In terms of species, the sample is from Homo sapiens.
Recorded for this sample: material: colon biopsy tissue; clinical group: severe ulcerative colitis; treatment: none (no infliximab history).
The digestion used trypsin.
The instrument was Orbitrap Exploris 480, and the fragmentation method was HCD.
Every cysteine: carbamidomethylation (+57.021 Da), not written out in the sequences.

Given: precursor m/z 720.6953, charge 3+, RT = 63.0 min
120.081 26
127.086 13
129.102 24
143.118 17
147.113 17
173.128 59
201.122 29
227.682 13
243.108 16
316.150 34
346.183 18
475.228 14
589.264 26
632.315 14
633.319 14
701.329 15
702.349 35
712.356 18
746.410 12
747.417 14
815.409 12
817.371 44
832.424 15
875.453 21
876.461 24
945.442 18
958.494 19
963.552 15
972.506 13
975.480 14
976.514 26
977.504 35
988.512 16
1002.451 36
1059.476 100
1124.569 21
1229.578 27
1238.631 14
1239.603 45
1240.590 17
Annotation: y3 +GNR = 346.18; y4 +E = 475.23; y5 +N = 589.26; y6 +L = 702.35; y7 +D = 817.37; y8 +Q = 945.44; y9 +G = 1002.45; y10 +G = 1059.48; y12 +GI = 1229.58; b2 +NQ = 243.11; b5 +AK[Carbamyl]F = 632.32; b7 +SL = 832.42; b9 +VG = 988.51; y14-H2O 2+ = 712.36; b6-H2O = 701.33; b7-NH3 = 815.41; int(SL-CO) = 173.13; int(SL) = 201.12; imm F = 120.08
Sequence: NQAK[Carbamyl]FSLVGIGGQDLNEGNR
Confidence: 0.85
Modified residues: carbamylation on K4
Chemical formula: C90H146N30O32
Theoretical neutral mass: 2159.0719 Da
Error: -3.6 ppm
Share of listed intensity explained: 56%
Bonds covered: 13 of 19
Protein match: Plastin-2 (LCP1, P13796)
Location: 469-488
Taxon: Homo sapiens
Order taken from the database: N1-Q2, A3-F5, S6-L7, G18-R20